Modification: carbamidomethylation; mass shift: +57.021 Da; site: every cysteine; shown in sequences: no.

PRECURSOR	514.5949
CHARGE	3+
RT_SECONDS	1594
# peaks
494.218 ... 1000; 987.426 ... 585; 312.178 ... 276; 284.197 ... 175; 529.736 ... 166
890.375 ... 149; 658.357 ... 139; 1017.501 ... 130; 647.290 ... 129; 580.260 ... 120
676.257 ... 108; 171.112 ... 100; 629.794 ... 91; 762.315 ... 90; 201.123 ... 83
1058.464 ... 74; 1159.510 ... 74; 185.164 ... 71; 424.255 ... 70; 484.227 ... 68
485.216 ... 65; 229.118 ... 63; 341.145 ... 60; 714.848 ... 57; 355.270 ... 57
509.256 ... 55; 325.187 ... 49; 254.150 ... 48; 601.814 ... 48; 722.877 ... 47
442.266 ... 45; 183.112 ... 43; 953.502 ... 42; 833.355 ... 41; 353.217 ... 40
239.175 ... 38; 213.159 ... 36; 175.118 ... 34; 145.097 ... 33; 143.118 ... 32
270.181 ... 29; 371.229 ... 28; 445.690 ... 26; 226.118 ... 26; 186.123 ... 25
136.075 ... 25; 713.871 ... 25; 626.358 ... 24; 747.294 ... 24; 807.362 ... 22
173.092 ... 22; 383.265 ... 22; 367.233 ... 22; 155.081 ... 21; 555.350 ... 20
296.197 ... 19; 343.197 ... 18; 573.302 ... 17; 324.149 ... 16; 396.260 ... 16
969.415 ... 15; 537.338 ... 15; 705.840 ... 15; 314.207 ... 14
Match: IGLVTAPGADYGDHR (0.99)
Modified residues: none; Formula: C67H104N20O22; Error: -0.3 ppm; Explained intensity: 78%; Backbone bonds with an ion: 13 of 14; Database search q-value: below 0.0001; Taxon: Ferrimicrobium acidiphilum
Peak labels: imm. Y = 136.075, a2 = 143.118, int. TA-CO = 145.097, int. PG = 155.081, b2 = 171.112, int. TA = 173.092, y1 = 175.118, int. VT-H2O = 183.112, int. LV-CO = 185.164, int. VT = 201.123, int. LV = 213.159, int. APG = 226.118, int. GLV = 270.181, b3 = 284.197, int. LVT-H2O = 296.197, y2 = 312.178, int. LVT = 314.207, y5 2+ = 324.149, int. PGAD = 341.145, a4 = 355.270, int. GLVT = 371.229, b4 = 383.265, y8 2+ = 445.690, y4 = 484.227, y9-H2O 2+ = 485.216, y9 2+ = 494.218, y10 2+ = 529.736, b6-H2O = 537.338, b6 = 555.350, y11 2+ = 580.260, y12 2+ = 629.794, y5 = 647.290, y14-H2O 2+ = 705.840, y14 2+ = 714.848, y6 = 762.315, y7 = 833.355, y8 = 890.375, y9-H2O = 969.415, y9 = 987.426, y10 = 1058.464, y11 = 1159.510

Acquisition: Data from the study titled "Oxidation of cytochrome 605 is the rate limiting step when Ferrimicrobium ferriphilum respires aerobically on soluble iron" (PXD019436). The sample originates from Ferrimicrobium acidiphilum DSM 19497. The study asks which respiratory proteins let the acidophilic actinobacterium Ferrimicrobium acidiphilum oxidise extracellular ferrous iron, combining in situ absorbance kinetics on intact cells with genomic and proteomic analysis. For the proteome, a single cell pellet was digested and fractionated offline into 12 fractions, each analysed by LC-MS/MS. The sample: strain: DSM 19497; material: cells. For digestion, trypsin was used. These are HCD spectra acquired on Orbitrap Fusion.